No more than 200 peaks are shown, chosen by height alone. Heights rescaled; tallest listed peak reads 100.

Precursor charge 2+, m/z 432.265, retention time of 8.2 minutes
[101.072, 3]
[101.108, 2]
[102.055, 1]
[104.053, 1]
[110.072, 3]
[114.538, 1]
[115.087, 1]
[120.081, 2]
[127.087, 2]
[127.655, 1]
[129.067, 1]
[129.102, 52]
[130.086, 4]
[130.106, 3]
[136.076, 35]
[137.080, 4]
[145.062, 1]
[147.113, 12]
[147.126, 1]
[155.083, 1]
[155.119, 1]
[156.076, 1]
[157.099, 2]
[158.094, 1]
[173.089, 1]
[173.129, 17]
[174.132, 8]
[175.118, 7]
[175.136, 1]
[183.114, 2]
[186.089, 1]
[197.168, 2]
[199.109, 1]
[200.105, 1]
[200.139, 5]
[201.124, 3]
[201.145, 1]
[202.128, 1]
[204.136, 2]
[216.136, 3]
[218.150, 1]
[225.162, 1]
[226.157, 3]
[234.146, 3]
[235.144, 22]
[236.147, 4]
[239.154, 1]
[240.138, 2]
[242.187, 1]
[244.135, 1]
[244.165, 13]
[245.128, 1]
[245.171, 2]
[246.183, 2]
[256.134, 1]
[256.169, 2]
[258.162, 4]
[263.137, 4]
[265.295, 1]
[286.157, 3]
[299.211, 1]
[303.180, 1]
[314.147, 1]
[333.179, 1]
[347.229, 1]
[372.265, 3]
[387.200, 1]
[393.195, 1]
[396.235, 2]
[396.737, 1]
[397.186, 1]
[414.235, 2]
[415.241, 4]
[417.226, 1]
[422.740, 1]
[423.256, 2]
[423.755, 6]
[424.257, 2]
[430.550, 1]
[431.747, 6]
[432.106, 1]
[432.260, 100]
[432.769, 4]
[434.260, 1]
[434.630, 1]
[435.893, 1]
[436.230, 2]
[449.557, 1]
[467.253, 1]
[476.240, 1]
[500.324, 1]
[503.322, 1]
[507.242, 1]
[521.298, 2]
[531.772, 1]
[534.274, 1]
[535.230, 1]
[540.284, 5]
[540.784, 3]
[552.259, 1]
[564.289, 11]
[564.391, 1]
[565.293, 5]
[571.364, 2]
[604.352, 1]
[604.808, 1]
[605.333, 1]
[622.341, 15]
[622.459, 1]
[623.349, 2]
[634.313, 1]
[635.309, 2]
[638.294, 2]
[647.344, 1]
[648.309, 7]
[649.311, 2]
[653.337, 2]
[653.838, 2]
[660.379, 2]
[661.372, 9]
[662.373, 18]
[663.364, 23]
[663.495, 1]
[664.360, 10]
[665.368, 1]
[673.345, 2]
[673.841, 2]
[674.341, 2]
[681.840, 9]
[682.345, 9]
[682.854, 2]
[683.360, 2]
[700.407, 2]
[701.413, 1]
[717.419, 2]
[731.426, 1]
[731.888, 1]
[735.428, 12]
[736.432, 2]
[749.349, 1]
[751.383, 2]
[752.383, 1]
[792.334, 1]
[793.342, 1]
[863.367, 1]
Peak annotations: 147.113: y1 +K, 234.146: y2 +S, 347.229: y3 +I, 434.260: y4 +S, 521.298: y5 +S, 622.341: y6 +T, 735.428: y7 +L, 242.187: b2 +KL, 717.419: b7, 129.102: y1-H2O, 130.086: y1-NH3, 216.136: y2-H2O, 225.162: b2-NH3, 101.108: a1, 423.256: prec-H2O^2, 423.755: prec-NH3^2, 130.106: y1-H2O M+1, 424.257: prec-NH3^2 M+1, 623.349: y6 M+1, 736.432: y7 M+1
Call: KLTSSISK (confidence 0.99)
Bond coverage: 7 of 7
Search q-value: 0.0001
From protein: Protein RecA (recA, F0RHY0)
Location: 198-205
Precursor neutral mass: 862.515 Da

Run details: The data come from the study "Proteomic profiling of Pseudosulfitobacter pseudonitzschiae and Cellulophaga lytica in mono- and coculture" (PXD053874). Species in the dataset: Cellulophaga lytica and Pseudosulfitobacter pseudonitzschiae. Digestion enzyme: trypsin. These are HCD spectra acquired on Orbitrap Exploris 480.